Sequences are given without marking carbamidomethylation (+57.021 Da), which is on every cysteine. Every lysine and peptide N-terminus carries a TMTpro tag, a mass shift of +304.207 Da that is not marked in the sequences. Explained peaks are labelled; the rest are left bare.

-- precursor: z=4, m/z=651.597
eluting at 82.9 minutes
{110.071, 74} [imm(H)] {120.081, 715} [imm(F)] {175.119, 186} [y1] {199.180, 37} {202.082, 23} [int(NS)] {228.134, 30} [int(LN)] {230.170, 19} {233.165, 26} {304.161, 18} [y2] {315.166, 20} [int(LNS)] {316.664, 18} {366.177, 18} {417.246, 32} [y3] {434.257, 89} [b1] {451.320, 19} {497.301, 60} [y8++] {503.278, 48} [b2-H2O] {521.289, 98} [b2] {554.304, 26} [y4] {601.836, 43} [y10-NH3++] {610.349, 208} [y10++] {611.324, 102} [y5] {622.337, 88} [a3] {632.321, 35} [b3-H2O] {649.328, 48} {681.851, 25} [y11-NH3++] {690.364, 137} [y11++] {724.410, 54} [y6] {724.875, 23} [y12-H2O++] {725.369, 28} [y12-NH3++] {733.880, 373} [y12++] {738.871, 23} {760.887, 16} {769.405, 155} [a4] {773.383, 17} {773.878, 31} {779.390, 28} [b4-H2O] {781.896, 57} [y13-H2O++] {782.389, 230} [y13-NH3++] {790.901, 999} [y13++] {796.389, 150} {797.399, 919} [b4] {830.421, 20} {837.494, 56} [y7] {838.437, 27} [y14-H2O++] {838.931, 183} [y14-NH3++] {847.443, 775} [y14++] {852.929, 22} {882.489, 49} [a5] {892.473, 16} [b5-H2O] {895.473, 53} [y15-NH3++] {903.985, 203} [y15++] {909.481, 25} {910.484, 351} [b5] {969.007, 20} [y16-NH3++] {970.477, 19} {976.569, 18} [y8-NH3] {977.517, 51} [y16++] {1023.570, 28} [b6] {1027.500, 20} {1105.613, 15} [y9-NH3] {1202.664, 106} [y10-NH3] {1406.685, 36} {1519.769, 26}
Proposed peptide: ESEFLLNSCPERLLGHLER
Match confidence: firm, 99%
Theoretical neutral mass: 2602.3498 Da | Source protein: IgG receptor FcRn large subunit p51 (Fcgrt, Q61559) | Residues: 174-192 | Neutral mass: 2602.359 Da | Residues whose order the peaks leave open: P10-E11

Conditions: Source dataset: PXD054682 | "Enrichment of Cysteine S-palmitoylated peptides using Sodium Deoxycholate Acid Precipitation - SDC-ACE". Organisms in this study: Acyrthosiphon pisum and Mus musculus. Digest: trypsin. Fragmentation | HCD.